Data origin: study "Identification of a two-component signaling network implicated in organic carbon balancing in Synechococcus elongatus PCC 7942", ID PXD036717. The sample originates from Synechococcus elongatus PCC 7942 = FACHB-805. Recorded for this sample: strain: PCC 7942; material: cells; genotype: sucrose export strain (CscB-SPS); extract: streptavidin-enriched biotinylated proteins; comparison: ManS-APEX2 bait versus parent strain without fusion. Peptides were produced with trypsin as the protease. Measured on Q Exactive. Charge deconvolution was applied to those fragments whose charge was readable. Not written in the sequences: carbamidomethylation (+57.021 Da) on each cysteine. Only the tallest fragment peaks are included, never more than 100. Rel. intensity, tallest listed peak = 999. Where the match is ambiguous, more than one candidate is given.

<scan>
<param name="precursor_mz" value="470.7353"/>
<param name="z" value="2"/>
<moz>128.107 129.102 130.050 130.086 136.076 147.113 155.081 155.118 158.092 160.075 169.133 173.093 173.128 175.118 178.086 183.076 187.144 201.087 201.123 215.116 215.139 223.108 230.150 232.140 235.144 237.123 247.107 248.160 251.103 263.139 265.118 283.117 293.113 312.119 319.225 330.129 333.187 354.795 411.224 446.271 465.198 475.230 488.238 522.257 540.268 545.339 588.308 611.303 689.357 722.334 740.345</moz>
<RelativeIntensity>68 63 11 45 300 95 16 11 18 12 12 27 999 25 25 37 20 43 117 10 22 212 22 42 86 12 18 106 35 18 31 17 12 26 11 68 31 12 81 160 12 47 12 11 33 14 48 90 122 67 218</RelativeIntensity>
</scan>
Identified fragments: 173.128 is a2+, 136.076 is imm. Y, 740.345 is y6+, 201.123 is b2+, 248.160 is y2+, 147.113 is y1+, 611.303 is y5+, 411.224 is y3+, 330.129 is int EAE, 722.334 is y6-H2O+, 129.102 is y1-H2O+, 130.086 is y1-NH3+, 201.087 is int EA, 183.076 is int EA-H2O, 540.268 is y4+, 265.118 is int YT, 173.093 is int EA-CO, 312.119 is int EAE-H2O, 230.150 is y2-H2O+, 247.107 is int YT-H2O, 293.113 is int EY, 237.123 is int YT-CO, 465.198 is int AEYT, 522.257 is y4-H2O+
Proposed peptide: SIEAEYTK
Probability correct: 99%
PTMs: none | Monoisotopic mass: 939.4549 Da | Matched intensity: 69% | Protein match: Large ribosomal subunit protein bL19 (rplS, Q31K48) | Position in protein: 9-16 | Taxon: Synechococcus elongatus | Measured neutral mass: 939.456 Da | Order not shown by the fragments: S1-I2